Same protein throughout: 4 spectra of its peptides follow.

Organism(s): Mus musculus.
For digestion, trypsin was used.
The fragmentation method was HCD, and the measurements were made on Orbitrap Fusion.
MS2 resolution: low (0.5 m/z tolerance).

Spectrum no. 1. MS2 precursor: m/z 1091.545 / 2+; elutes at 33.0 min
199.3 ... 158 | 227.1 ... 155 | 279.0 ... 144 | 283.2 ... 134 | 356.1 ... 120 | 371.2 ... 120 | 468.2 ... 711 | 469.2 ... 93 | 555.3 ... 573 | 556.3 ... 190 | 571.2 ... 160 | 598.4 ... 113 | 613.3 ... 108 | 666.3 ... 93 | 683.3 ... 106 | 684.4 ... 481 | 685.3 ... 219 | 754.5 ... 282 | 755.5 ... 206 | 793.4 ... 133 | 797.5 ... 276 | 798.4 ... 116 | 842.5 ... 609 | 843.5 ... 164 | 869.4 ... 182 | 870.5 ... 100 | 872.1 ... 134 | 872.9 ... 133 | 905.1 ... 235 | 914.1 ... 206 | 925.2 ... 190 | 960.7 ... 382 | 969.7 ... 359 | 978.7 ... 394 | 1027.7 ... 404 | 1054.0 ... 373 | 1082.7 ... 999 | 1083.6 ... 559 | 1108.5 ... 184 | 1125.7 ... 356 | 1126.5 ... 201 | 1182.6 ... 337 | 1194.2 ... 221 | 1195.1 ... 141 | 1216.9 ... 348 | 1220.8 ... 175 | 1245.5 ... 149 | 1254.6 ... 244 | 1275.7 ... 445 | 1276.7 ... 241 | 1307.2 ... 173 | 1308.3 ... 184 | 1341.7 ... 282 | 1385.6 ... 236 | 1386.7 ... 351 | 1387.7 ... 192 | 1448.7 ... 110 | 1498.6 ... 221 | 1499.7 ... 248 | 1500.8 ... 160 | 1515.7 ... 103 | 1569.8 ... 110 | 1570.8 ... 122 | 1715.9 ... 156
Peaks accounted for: y3 +SHK = 371.2, y4 +P = 468.2, y5 +S = 555.3, y6 +K = 683.3, y7 +A = 754.5, y8 +D = 869.4, y10 +QQ = 1125.7, y11 +E = 1254.6, y12 +M = 1385.6, y13 +L = 1498.6, y14 +A = 1569.8, y16^2+ +QE = 914.1, y17^2+ +E = 978.7, b2 +LL = 227.1, b3 +E = 356.1, b5 +QE = 613.3, b6 +A = 684.4, b7 +L = 797.5, b13 = 1499.7, y10-NH3 = 1108.5, y16-H2O^2+ = 905.1, y17-H2O^2+ = 969.7, a2 = 199.3, b6-H2O or y6-NH3 = 666.3, precursor-H2O^2+ = 1082.7, y4 isotope = 469.2, y5 isotope = 556.3, b6 isotope = 685.3, b7 isotope = 798.4, y8 isotope = 870.5, y10 isotope = 1126.5, b13 isotope = 1500.8, y14 isotope = 1570.8
Possible sequences:
1) LLEQEALMEQQDAKSPSHK | 0.99

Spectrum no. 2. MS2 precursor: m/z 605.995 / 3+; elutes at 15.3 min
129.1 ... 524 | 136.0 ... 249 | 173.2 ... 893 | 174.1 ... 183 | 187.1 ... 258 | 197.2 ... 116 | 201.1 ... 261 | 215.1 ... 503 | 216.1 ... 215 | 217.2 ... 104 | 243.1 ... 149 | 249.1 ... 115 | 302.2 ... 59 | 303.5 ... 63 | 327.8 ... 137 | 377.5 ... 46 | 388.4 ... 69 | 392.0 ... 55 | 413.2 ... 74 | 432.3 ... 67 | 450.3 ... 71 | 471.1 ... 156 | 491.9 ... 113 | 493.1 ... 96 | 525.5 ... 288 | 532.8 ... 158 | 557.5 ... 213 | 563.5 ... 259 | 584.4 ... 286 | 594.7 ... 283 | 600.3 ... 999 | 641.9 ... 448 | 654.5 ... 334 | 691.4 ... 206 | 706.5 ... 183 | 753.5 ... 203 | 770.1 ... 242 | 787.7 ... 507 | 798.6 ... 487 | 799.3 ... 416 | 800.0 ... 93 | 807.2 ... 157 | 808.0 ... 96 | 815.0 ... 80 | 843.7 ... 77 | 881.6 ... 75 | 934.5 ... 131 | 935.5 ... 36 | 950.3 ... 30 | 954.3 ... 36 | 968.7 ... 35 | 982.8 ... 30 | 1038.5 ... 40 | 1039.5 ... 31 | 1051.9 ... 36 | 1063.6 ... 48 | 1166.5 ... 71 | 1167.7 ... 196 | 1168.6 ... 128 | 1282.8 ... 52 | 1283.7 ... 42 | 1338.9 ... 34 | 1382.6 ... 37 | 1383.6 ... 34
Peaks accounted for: y5 = 654.5, y5^2+ = 327.8, y6 +V = 753.5, y6^2+ = 377.5, y7 +Q = 881.6, y8 +T = 982.8, y8^2+ = 491.9, y10 +AN = 1167.7, y10^2+ = 584.4, y11 +D = 1282.8, y11^2+ = 641.9, y12^3+ +K = 471.1, y13^2+ +Y = 787.7, y13^3+ = 525.5, b2 +EI = 243.1, b9 = 1063.6, y1-H2O = 129.1, y7-H2O^2+ = 432.3, a2 = 215.1, precursor-H2O^3+ = 600.3, Imm-Y = 136.0, y10 isotope = 1168.6, y11 isotope = 1283.7
Possible sequences:
1) EIYKDANTQVHTLRK | 0.99

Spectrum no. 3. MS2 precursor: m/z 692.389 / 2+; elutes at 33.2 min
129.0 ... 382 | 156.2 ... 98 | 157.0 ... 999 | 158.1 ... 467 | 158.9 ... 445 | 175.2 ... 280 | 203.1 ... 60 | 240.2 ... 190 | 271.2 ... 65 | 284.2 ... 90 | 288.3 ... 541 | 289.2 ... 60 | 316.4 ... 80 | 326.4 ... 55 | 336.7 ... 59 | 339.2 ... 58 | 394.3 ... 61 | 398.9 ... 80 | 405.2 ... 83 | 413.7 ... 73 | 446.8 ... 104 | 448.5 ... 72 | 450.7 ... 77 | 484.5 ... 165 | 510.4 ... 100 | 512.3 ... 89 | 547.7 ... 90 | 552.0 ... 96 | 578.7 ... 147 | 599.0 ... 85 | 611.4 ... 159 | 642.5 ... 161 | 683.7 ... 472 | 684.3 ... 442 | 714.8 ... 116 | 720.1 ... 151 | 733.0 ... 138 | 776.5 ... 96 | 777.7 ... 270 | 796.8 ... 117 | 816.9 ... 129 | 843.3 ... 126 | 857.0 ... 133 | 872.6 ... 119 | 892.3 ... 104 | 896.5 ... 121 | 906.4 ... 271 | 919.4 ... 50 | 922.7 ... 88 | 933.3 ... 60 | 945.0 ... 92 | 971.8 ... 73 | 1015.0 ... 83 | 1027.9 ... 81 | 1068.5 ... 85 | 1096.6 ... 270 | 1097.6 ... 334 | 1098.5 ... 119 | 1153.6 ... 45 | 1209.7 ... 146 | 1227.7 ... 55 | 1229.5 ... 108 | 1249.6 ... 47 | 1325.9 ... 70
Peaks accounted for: y1 +R = 175.2, y2 +L = 288.3, y8 = 971.8, y10 +QQ = 1227.7, b7 = 896.5, b8^2+ +A = 484.5, b9 +E = 1096.6, b10 +L = 1209.7, y2-NH3 = 271.2, a1 = 129.0, precursor-H2O^2+ = 683.7, precursor-NH3^2+ = 684.3
Possible sequences:
1) RQQQELIAELR | 0.99

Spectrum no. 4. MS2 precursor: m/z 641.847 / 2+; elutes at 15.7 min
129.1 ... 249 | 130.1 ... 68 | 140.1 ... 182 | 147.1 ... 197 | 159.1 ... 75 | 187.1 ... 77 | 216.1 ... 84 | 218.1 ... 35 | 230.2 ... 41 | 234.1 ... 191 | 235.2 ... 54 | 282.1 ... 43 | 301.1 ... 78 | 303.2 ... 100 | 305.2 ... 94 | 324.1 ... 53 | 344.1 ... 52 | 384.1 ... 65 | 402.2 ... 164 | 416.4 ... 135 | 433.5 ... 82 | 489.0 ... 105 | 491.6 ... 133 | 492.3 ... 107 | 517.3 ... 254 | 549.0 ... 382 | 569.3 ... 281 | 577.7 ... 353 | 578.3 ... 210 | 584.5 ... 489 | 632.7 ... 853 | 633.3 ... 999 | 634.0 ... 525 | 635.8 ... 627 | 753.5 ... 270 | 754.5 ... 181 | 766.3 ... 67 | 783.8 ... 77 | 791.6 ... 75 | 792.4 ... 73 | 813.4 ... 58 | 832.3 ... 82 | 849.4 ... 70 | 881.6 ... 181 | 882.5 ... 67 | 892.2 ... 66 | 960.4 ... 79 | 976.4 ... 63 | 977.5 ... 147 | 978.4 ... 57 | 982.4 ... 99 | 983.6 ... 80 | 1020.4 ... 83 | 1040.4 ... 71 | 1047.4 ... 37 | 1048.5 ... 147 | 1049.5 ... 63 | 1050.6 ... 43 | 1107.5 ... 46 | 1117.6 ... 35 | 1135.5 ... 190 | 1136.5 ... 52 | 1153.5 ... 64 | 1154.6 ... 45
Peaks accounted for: y1 +K = 147.1, y2 +R = 303.2, y3 +L = 416.4, y4 +T = 517.3, y6 +VH = 753.5, y7 +Q = 881.6, y9^2+ +NT = 549.0, y10^2+ +A = 584.5, b2 +DA = 187.1, b3 +N = 301.1, b4 +T = 402.2, b7 +QVH = 766.3, y1-H2O = 129.1, b4-H2O = 384.1, b8-H2O = 849.4, a2 = 159.1, precursor-H2O^2+ = 633.3, y7 isotope = 882.5
Possible sequences:
1) DANTQVHTLRK | 0.99

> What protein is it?
Formin-like protein 2 (Fmnl2, A2APV2).

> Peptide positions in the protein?
EIYKDANTQVHTLRK (439-453), DANTQVHTLRK (443-453), LLEQEALMEQQDAKSPSHK (1001-1019), RQQQELIAELR (1022-1032).

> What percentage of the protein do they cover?
4% (45 of 1086 residues).